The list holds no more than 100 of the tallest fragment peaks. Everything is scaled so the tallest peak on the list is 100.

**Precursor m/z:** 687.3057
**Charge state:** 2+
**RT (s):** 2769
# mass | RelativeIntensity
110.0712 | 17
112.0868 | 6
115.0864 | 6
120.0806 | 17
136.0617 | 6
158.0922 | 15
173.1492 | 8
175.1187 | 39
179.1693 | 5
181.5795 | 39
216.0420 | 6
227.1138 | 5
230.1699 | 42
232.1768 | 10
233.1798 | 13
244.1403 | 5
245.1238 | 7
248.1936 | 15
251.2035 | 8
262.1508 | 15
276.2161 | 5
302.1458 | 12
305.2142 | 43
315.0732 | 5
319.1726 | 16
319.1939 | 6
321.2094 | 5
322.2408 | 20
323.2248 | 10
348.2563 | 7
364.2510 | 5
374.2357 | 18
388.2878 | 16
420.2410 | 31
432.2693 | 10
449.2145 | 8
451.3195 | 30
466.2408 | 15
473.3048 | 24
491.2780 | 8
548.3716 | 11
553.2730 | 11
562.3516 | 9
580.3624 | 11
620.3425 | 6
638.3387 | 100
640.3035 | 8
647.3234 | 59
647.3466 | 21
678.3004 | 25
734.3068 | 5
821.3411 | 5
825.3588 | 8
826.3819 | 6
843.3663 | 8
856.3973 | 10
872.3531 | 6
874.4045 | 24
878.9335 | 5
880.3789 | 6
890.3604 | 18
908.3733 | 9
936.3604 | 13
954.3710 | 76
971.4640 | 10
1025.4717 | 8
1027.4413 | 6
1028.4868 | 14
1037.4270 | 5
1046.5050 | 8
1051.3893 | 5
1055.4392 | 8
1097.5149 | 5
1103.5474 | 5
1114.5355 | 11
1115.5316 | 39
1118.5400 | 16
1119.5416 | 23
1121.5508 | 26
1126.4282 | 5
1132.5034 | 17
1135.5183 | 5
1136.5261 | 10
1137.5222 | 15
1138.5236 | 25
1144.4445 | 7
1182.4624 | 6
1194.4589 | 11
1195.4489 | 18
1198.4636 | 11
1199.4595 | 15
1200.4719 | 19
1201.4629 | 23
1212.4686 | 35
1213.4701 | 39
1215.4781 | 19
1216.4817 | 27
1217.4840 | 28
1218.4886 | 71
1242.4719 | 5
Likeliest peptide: [+304.2071]-DAY[+79.9663]SSFGSR (99%)
Modified residues: a TMTpro tag on the N-terminus and phosphorylation on Y3 | Molecular formula: C50[13C]7H86N13[15N]2O22P | Explained intensity: 27% | Bonds covered: 8 of 8 | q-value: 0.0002 | Observed mass: 1372.597 Da | Order not shown by the fragments: none
Interpreted peaks:
* 954.3710 = y8
* 305.2142 = whole tag
* 175.1187 = y1
* 420.2410 = b1
* 678.3004 = parent-18^2
* 890.3604 = b5-18
* 120.0806 = immonium F
* 319.1726 = y3
* 158.0922 = y1-17
* 466.2408 = y4
* 262.1508 = y2
* 936.3604 = y8-18
* 302.1458 = y3-17
* 553.2730 = y5
* 908.3733 = b5
* 1055.4392 = b6
* 491.2780 = b2
* 640.3035 = y6
* 449.2145 = y4-17
* 245.1238 = y2-17
* 216.0420 = immonium Y(ph)
* 880.3789 = a5
* 1027.4413 = a6
* 112.0868 = immonium R-17
* 734.3068 = b3
* 821.3411 = b4
* 1037.4270 = b6-18
* 244.1403 = y2-18

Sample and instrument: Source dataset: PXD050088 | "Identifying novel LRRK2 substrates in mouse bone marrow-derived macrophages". Organism: Mus musculus. The digestion used trypsin. Precursors were fragmented using HCD; instrument: Orbitrap Eclipse.